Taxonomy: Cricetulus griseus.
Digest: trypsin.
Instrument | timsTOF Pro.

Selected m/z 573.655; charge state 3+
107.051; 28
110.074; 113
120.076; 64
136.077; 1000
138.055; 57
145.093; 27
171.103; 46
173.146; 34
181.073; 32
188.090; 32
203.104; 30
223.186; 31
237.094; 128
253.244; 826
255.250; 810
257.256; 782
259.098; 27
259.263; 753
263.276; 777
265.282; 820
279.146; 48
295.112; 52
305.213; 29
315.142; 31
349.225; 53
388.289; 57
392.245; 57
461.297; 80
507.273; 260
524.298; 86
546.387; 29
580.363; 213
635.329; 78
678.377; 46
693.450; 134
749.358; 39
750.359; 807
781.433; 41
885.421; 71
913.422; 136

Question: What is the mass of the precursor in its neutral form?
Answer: The m/z less the proton mass (1.00728), all multiplied by 3, is 1717.943 Da.

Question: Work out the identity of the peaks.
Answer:
- y_2 +K[TMTpro]E, 580.36
- y_3 +L, 693.45
- b_1 +[TMTpro]-S, 392.25
- b_2 +D, 507.27
- b_3 +Q, 635.33
- b_4 +D, 750.36
- b_5 +Y, 913.42
- a_5, 885.42
- Imm-Y, 136.08
- cleaved tag, 305.21

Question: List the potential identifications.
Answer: [TMTpro]-SDQDYILK[TMTpro]E
Conf.: 99%
Runners-up: none found

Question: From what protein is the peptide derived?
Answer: Proliferation-associated protein 2G4 (Pa2g4, G3HRK0), residues 94 to 102.

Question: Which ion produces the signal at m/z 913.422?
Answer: m/z 913.422 is due to b_5, that is, the first 5 residues (SDQDY), charge 1+.

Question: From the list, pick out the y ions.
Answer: y2 and y3.